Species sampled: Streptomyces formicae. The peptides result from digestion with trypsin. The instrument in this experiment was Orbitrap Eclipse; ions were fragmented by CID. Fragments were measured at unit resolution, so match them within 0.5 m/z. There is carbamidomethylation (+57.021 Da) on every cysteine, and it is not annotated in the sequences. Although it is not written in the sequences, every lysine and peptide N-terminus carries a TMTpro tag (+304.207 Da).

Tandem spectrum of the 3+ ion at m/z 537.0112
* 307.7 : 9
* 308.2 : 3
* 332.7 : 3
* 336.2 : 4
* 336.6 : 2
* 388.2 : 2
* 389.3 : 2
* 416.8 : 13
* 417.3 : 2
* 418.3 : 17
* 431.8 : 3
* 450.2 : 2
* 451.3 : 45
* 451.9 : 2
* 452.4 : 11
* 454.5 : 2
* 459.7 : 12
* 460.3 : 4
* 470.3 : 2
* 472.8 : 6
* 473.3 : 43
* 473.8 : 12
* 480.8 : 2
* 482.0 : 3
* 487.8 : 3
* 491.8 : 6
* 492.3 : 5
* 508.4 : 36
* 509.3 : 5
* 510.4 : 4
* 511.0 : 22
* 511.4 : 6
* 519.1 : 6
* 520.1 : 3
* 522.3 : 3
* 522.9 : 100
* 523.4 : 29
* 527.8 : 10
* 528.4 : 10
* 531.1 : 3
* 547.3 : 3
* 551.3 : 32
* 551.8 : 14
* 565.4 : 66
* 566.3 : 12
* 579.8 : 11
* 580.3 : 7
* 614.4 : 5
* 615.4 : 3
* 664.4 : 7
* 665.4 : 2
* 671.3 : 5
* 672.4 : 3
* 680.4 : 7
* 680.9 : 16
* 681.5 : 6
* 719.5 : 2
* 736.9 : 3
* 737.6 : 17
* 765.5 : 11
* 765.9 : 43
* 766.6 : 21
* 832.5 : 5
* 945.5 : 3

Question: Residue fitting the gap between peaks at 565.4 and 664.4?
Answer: The match is valine (V): gap 99.0, residue mass 99.1.

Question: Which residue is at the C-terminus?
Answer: Lysine [K].

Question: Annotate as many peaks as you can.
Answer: 451.3: y1 +K | 508.4: y2 +G | 565.4: y3 +G | 664.4: y4 +V | 719.5: b4 | 832.5: b5 +L | 416.8: b5++ | 945.5: b6 +L | 473.3: b6++ | 522.9: b7++ +V | 551.3: b8++ +G | 579.8: b9++ +G | 509.3: y2 iso1 | 566.3: y3 iso1 | 665.4: y4 iso1

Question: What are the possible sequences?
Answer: TEAILLVGGK
Confidence: 0.99

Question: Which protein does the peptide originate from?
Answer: N-acetylglucosamine-1-phosphate uridyltransferase / Glucosamine-1-phosphate N-acetyltransferase (KY5_3204c, A0A291Q9B9), residues 2 to 11.